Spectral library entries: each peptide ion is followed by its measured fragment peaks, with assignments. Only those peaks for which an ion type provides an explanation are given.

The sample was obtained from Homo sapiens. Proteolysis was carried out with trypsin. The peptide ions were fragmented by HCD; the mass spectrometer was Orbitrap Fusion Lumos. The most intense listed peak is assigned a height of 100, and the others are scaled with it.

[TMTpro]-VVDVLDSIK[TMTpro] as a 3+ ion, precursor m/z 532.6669
m=173.128 i=5 = int(SI-CO)
m=175.071 i=1 = int(DS-CO)
m=201.123 i=2 = int(SI)
m=203.066 i=2 = int(DS)
m=215.102 i=2 = int(VD)
m=229.118 i=6 = int(LD)
m=282.705 i=2 = y2++
m=298.139 i=7 = int(LDS-H2O)
m=305.214 i=4 = tag ion
m=316.150 i=2 = int(LDS)
m=328.186 i=3 = int(DVL)
m=376.288 i=3 = a1
m=404.282 i=13 = b1
m=451.320 i=100 = y1
m=503.351 i=8 = b2
m=564.404 i=18 = y2
m=618.378 i=76 = b3
m=633.425 i=1 = y3-H2O
m=651.435 i=19 = y3
m=689.451 i=4 = a4
m=717.446 i=83 = b4
m=748.452 i=6 = y4-H2O
m=766.462 i=24 = y4
m=830.530 i=11 = b5
m=861.535 i=1 = y5-H2O
m=879.546 i=2 = y5
m=945.556 i=9 = b6
m=1014.577 i=19 = b7-H2O
m=1032.588 i=7 = b7
Match probability: 0.99

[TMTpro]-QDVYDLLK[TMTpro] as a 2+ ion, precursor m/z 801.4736
m=305.214 i=18 = tag ion
m=405.278 i=7 = a1
m=433.273 i=30 = b1
m=451.320 i=72 = y1
m=530.291 i=4 = b2-H2O
m=548.299 i=64 = b2
m=564.403 i=30 = y2
m=619.373 i=6 = a3
m=647.368 i=35 = b3
m=677.487 i=52 = y3
m=782.437 i=6 = a4
m=792.465 i=15 = precursor-H2O++
m=792.515 i=23 = y4
m=810.430 i=24 = b4
m=925.457 i=100 = b5
m=955.577 i=34 = y5
m=1010.546 i=7 = a6
m=1038.541 i=54 = b6
m=1054.645 i=28 = y6
m=1151.625 i=46 = b7
m=1169.668 i=23 = y7
Match probability: 0.99